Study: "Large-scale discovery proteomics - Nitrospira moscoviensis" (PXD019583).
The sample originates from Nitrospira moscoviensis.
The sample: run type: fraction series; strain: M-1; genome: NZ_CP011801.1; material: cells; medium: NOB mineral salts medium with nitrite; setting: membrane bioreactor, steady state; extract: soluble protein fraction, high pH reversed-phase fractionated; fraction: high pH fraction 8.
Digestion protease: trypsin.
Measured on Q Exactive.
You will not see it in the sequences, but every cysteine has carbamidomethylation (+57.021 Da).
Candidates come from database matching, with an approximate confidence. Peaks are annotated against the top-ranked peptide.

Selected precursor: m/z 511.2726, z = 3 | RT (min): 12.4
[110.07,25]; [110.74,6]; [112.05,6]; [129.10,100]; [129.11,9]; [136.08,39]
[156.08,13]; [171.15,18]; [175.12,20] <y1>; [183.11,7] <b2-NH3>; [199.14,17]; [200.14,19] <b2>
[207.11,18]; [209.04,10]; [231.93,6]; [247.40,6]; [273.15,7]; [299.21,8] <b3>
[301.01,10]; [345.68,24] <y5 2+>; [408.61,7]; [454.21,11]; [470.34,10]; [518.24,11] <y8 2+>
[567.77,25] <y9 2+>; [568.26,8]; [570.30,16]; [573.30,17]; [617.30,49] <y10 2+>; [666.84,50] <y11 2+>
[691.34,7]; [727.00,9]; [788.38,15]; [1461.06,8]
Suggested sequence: AKVVVETDERTER (0.99)
Chemical formula: C63H110N20O24; Calculated monoisotopic mass: 1530.8002 Da; Backbone bonds with an ion: 6 of 12; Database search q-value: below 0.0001; Organism: Nitrospira moscoviensis; Residues whose order the peaks leave open: A1-K2, E6-D8, E9-E12